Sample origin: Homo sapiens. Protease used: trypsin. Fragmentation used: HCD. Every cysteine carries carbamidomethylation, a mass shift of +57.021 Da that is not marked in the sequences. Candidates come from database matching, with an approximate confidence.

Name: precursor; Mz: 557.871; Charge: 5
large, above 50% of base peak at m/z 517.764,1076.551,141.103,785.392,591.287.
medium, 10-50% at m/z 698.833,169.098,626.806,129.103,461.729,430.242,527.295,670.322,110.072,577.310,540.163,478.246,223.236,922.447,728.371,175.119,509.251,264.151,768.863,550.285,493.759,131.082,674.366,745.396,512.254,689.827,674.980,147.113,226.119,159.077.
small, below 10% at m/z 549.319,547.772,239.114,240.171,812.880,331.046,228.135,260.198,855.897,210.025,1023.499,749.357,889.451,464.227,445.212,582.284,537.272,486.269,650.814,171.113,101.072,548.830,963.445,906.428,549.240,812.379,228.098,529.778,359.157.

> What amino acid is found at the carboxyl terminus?
Arginine, i.e. R.

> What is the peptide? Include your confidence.
APPQTHLPSGASSGTGSASATHGGGSPPGTR
Estimated probability: 99%
Runners-up: none in contention

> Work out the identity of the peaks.
101.07 (imm(Q)), 110.07 (imm(H)), 131.08 (AS-CO internal), 141.10 (a2), 159.08 (AS internal), 169.10 (b2), 175.12 (y1), 226.12 (PQ internal), 239.11 (TH internal), 264.15 (y5++), 430.24 (y4), 461.73 (y10++), 464.23 (PQTH internal), 493.76 (b10++), 512.25 (y11++), 527.30 (y5), 547.77 (y12++), 577.31 (PQTHL internal), 582.28 (y13-H2O++), 591.29 (y13++), 626.81 (y14++), 670.32 (y15++), 674.37 (PPQTHL internal), 689.83 (y16-H2O++), 698.83 (y16++), 728.37 (y8), 745.40 (b7), 749.36 (y17++), 768.86 (y18-H2O++), 785.39 (y9), 812.38 (y19-H2O++), 812.88 (y19-H2O++ 13C), 855.90 (y20-H2O++), 922.45 (y10), 963.45 (y23-H2O++), 1023.50 (y11)

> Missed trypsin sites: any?
No.

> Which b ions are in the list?
b2, b7 and b10.

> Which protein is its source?
Large proline-rich protein BAG6 (BAG6, P46379), residues 88 to 118.